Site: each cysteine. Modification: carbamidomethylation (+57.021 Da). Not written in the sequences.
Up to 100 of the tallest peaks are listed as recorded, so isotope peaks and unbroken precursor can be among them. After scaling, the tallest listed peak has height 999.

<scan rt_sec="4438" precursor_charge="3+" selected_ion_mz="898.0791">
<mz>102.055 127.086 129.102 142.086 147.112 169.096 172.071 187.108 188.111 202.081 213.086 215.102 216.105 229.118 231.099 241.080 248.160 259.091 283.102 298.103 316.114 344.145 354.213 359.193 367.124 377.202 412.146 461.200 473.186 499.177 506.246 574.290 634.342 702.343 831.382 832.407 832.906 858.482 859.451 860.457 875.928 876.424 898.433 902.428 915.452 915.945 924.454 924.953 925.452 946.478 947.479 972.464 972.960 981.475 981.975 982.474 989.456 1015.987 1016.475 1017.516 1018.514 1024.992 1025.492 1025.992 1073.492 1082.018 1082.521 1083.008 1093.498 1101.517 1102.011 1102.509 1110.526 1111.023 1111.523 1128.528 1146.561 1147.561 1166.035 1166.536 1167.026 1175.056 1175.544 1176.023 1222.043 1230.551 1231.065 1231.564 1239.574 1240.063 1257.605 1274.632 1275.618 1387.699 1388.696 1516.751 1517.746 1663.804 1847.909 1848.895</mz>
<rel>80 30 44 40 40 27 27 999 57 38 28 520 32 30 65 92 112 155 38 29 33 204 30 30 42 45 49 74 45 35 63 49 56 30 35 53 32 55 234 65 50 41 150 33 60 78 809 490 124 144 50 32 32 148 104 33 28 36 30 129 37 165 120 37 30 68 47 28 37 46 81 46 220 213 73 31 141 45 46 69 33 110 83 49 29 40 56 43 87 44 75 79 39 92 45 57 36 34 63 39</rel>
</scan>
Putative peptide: DVEEGNSNPSFELQEASPQKEETK, 99%
Elemental formula: C112H174N30O47
Calculated monoisotopic mass: 2691.2148 Da
Precursor error: +0.3 ppm
Bonds covered: 21 of 23
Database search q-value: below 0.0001
Organism: Mus musculus
Observed mass: 2691.215 Da
Order not fixed by the main ion series: D1-V2, P18-Q19
Annotation: 102.055 is imm. E; 129.102 is y1-H2O; 147.112 is y1; 172.071 is int. GN; 187.108 is a2; 188.111 is a2 iso1; 202.081 is int. NS; 213.086 is int. ET-H2O; 215.102 is b2; 216.105 is b2 iso1; 229.118 is int. VE; 231.099 is int. ET; 241.080 is int. EE-H2O; 248.160 is y2; 259.091 is int. EE; 298.103 is int. EEG-H2O; 316.114 is int. EEG; 344.145 is b3; 354.213 is int. PQK; 359.193 is y3-H2O; 377.202 is y3; 461.200 is int. PSFE; 473.186 is b4; 506.246 is y4; 574.290 is int. PSFEL; 634.342 is y5; 702.343 is int. PSFELQ; 832.407 is y14^2+; 832.906 is y14^2+ iso1; 859.451 is y7; 860.457 is y7 iso1; 875.928 is y15^2+; 876.424 is y15^2+ iso1; 915.452 is y16-H2O^2+; 915.945 is y16-NH3^2+; 924.454 is y16^2+; 924.953 is y16^2+ iso1; 925.452 is y16^2+ iso2; 946.478 is y8; 947.479 is y8 iso1; 972.464 is y17-H2O^2+; 972.960 is y17-H2O^2+ iso1; 981.475 is y17^2+; 981.975 is y17^2+ iso1; 982.474 is y17^2+ iso2; 1015.987 is y18-H2O^2+; 1016.475 is y18-NH3^2+; 1017.516 is y9; 1018.514 is y9 iso1; 1024.992 is y18^2+; 1025.492 is y18^2+ iso1; 1025.992 is y18^2+ iso2; 1073.492 is y19-NH3^2+; 1082.018 is y19^2+; 1082.521 is y19^2+ iso1; 1101.517 is y20-H2O^2+; 1102.011 is y20-NH3^2+; 1102.509 is y20-NH3^2+ iso1; 1110.526 is y20^2+; 1111.023 is y20^2+ iso1; 1111.523 is y20^2+ iso2; 1146.561 is y10; 1147.561 is y10 iso1; 1166.035 is y21-H2O^2+; 1166.536 is y21-H2O^2+ iso1; 1175.056 is y21^2+; 1230.551 is y22-H2O^2+; 1239.574 is y22^2+; 1257.605 is y11-NH3; 1274.632 is y11; 1387.699 is y12; 1388.696 is y12 iso1; 1516.751 is y13; 1517.746 is y13 iso1; 1663.804 is y14; 1847.909 is y16

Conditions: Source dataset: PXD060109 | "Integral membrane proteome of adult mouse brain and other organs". Taxonomy: Mus musculus. Sample details: genotype: wild type; material: kidney; extract: integral membrane fraction (carbonate-extracted); time: adult. Enzyme: trypsin.